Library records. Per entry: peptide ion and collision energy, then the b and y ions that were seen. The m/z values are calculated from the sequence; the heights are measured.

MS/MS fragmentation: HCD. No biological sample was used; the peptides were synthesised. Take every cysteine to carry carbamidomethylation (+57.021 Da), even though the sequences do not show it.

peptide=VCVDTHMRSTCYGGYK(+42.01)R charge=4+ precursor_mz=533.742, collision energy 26
678.298 : 9999 y16^3+
624.954 : 6000 y15^3+
622.331 : 3601 y5
553.589 : 2600 y13^3+
674.284 : 2600 b11^2+
565.309 : 1899 y4
260.106 : 1400 b2
449.858 : 1400 b11^3+
710.827 : 1000 y11^2+
887.393 : 1000 y14^2+
591.931 : 800 y14^3+
785.394 : 700 y6
829.880 : 700 y13^2+
508.288 : 500 y3
519.906 : 400 y12^3+
523.220 : 400 b13^3+
311.669 : 300 y5^2+
345.224 : 300 y2
474.202 : 300 b4
504.213 : 300 b12^3+
645.306 : 300 y10^2+
812.837 : 300 b14^2+
254.648 : 200 y3^2+

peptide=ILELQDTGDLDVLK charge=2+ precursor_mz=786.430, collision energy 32
227.175 : 9999 b2
356.218 : 8100 b3
975.499 : 5200 y9
860.472 : 3200 y8
1216.642 : 2700 y11
759.425 : 2600 y7
1103.558 : 2500 y10
587.376 : 2199 y5
1345.685 : 2199 y12
260.197 : 1700 y2
474.292 : 1600 y4
359.265 : 1500 y3
147.113 : 1200 y1
469.302 : 900 b4
702.403 : 600 y6
597.361 : 200 b5
608.825 : 200 y11^2+
712.388 : 200 b6
1458.769 : 200 y13
552.283 : 100 y10^2+
985.484 : 100 b9

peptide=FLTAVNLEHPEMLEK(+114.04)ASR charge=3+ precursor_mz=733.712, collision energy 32
1174.589 : 9999 y9
969.989 : 7099 y16^2+
834.412 : 3401 y13^2+
261.160 : 3100 b2
919.465 : 2500 y15^2+
656.327 : 2300 y10^2+
1311.647 : 2199 y10
883.946 : 1999 y14^2+
175.119 : 1400 y1
1077.536 : 1300 y8
948.493 : 1200 y7
587.798 : 1100 y9^2+
777.391 : 1100 y12^2+
1440.690 : 900 y11
362.207 : 700 b3
704.369 : 700 y5
575.326 : 500 y4
720.849 : 500 y11^2+
333.188 : 400 y3